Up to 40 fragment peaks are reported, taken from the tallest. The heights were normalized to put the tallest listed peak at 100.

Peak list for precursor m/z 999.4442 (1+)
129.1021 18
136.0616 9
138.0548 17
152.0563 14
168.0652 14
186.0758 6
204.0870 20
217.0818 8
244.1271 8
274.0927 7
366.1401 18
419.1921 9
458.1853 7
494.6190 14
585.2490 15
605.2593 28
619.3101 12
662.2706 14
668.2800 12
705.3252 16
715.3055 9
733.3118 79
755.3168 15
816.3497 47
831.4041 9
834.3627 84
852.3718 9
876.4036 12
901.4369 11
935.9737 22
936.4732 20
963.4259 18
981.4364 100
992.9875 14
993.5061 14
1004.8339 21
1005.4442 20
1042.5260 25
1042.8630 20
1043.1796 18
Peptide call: FPSSGEGATF (prob. 99%)
Modifications: none | Elemental formula: C45H62N10O16 | Calculated mass: 998.4345 Da | Precursor error: +2.4 ppm | Matched intensity: 50% | Cleavages seen: 8 of 9 | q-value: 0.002 | From protein: Calmodulin-regulated spectrin-associated protein 2 (CAMSAP2, Q08AD1) | Protein positions: 378-387 | Observed mass: 998.437 Da | Order not fixed by the main ion series: G5-E6
Annotation:
129.1021 18 unknown
136.0616 9 unknown
138.0548 17 unknown
152.0563 14 unknown
168.0652 14 unknown
186.0758 6 unknown
204.0870 20 unknown
217.0818 8 unknown
244.1271 8 unknown
274.0927 7 unknown
366.1401 18 unknown
419.1921 9 b4
458.1853 7 int(PSSGE)
494.6190 14 unknown
585.2490 15 unknown
605.2593 28 b6
619.3101 12 unknown
662.2706 14 b7
668.2800 12 y7
705.3252 16 unknown
715.3055 9 b8-H2O
733.3118 79 b8
755.3168 15 y8
816.3497 47 b9-H2O
831.4041 9 unknown
834.3627 84 b9
852.3718 9 y9
876.4036 12 unknown
901.4369 11 unknown
935.9737 22 unknown
936.4732 20 unknown
963.4259 18 unknown
981.4364 100 prec-H2O
992.9875 14 unknown
993.5061 14 unknown
1004.8339 21 unknown
1005.4442 20 unknown
1042.5260 25 unknown
1042.8630 20 unknown
1043.1796 18 unknown

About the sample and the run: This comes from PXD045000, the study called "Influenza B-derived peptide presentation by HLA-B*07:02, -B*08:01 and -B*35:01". The sample comes from Homo sapiens. The sample: strain: C1R.B*35:01; material: B-lymphoblastoid cells; genotype: transfected with HLA-B*35:01; treatment: uninfected; extract: HLA class I peptides immunopurified with W6/32 antibody; fraction: pool 7. Proteolytic digestion was not part of the sample preparation. Note that the instrument was Q Exactive.